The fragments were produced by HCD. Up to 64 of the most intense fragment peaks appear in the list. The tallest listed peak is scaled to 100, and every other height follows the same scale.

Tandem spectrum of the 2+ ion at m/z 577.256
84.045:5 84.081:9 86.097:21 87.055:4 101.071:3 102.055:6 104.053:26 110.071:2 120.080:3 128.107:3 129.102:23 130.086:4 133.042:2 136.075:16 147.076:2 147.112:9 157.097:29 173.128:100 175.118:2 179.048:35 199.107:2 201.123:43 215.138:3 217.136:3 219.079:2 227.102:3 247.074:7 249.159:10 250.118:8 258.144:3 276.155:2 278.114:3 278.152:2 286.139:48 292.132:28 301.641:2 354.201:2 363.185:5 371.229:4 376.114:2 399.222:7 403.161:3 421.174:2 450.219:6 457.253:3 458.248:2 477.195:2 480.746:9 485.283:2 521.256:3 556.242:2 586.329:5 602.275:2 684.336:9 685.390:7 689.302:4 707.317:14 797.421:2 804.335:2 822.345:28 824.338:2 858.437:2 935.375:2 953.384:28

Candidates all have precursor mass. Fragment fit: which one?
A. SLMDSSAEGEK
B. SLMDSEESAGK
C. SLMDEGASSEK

The peptide is SLMDEGASSEK (C).

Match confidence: 99%
Assignments: 147.112 -> y1+ +K, 276.155 -> y2+ +E, 363.185 -> y3+ +S, 450.219 -> y4+ +S, 521.256 -> y5+ +A, 707.317 -> y7+ +EG, 822.345 -> y8+ +D, 953.384 -> y9+ +M, 477.195 -> y9++, 201.123 -> b2+ +SL, 129.102 -> y1-H2O+, 130.086 -> y1-NH3+, 258.144 -> y2-H2O+, 689.302 -> y7-H2O+, 804.335 -> y8-H2O+, 403.161 -> y8-NH3++, 935.375 -> y9-H2O+, 173.128 -> a2+, 219.079 -> MD-CO internal, 247.074 -> MD internal, 376.114 -> MDE internal, 84.045 -> immonium E-H2O, 84.081 -> immonium K-NH3, 86.097 -> immonium L/I, 102.055 -> immonium E, 104.053 -> immonium M